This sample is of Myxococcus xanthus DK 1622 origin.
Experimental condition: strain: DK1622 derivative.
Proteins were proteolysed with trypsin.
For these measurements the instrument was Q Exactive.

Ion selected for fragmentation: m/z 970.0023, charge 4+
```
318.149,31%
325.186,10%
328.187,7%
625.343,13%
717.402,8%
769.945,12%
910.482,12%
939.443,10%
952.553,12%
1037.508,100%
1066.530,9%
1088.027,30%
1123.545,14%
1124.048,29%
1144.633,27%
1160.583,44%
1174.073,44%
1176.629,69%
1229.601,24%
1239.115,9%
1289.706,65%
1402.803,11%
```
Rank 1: LVDVDVVHDLAIIQTATPVQSFFDLDDREPPQGAR 90%
Elemental formula: C172H270N46O56
Calculated mass: 3875.9694 Da
Precursor mass error: +2.8 ppm
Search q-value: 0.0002
Protein match: Peptidase, S1C (Protease Do) subfamily (MXAN_4006, Q1D587)
Residues: 117-151
Taxon: Myxococcus xanthus
Order taken from the database: L1-D3, V4-A11, P18-V19, Q20-D27, R28-E29, P30-R35
Assigned peaks:
```
318.149,31% unknown
325.186,10% int. PVQ
328.187,7% b3
625.343,13% y6
717.402,8% unknown
769.945,12% unknown
910.482,12% y8
939.443,10% y16(2+)
952.553,12% unknown
1037.508,100% y18(2+)
1066.530,9% unknown
1088.027,30% y19(2+)
1123.545,14% y20(2+)
1124.048,29% y20(2+) 13C
1144.633,27% unknown
1160.583,44% unknown
1174.073,44% y21(2+)
1176.629,69% b11
1229.601,24% unknown
1239.115,9% unknown
1289.706,65% b12
1402.803,11% b13
```